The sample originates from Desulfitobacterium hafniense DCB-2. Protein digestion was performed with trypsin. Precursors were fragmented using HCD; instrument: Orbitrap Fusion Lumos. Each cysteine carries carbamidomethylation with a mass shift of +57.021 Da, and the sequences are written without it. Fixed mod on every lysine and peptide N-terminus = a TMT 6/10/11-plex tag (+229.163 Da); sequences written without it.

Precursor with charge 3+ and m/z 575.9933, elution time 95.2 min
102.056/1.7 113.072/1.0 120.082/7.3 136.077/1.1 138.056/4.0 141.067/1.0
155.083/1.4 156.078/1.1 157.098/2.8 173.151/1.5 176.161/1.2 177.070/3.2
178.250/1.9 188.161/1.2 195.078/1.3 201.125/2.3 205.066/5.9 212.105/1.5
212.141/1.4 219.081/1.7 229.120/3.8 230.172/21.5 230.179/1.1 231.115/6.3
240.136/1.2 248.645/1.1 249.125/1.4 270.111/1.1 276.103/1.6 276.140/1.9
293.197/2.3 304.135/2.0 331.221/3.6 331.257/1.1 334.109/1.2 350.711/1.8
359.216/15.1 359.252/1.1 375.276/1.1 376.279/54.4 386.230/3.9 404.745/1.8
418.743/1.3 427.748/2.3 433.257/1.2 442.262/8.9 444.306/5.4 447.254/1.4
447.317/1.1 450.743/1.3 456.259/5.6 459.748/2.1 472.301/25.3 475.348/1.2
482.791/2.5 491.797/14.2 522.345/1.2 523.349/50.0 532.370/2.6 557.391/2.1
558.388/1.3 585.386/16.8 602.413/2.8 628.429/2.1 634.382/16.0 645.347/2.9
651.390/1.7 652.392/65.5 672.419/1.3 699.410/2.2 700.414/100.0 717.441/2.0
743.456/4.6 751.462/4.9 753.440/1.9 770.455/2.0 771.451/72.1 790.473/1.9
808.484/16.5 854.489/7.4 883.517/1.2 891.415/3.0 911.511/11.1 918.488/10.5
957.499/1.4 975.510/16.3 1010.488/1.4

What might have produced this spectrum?
EILDAM(ox)GVEFK
Estimated probability: 0.99
Other candidates: none in contention

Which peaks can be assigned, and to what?
* 376.279 = y1 +K
* 523.349 = y2 +F
* 652.392 = y3 +E
* 751.462 = y4 +V
* 808.484 = y5 +G
* 404.745 = y5++
* 359.216 = b1 +E
* 472.301 = b2 +I
* 585.386 = b3 +L
* 700.414 = b4 +D
* 771.451 = b5 +A
* 918.488 = b6 +M(ox)
* 975.510 = b7 +G
* 359.252 = y1-NH3
* 634.382 = y3-H2O
* 790.473 = y5-H2O
* 753.440 = b5-H2O
* 854.489 = b6-CH4SO
* 911.511 = b7-CH4SO
* 957.499 = b7-H2O
* 331.221 = a1
* 444.306 = a2
* 557.391 = a3
* 672.419 = a4
* 743.456 = a5
* 157.098 = int. GV
* 177.070 = int. M(ox)G-CO
* 201.125 = int. LD-CO
* 205.066 = int. M(ox)G
* 219.081 = int. AM(ox)
* 229.120 = int. LD
* 276.103 = int. AM(ox)G
* 304.135 = int. M(ox)GV
* 334.109 = int. DAM(ox)
* 102.056 = imm. E
* 120.082 = imm. F
* 230.172 = tag ion

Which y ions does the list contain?
y1, y2, y3, y4 and y5.

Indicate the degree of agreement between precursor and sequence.
Referenced to the computed m/z of 575.9881, the error is +9.0 ppm.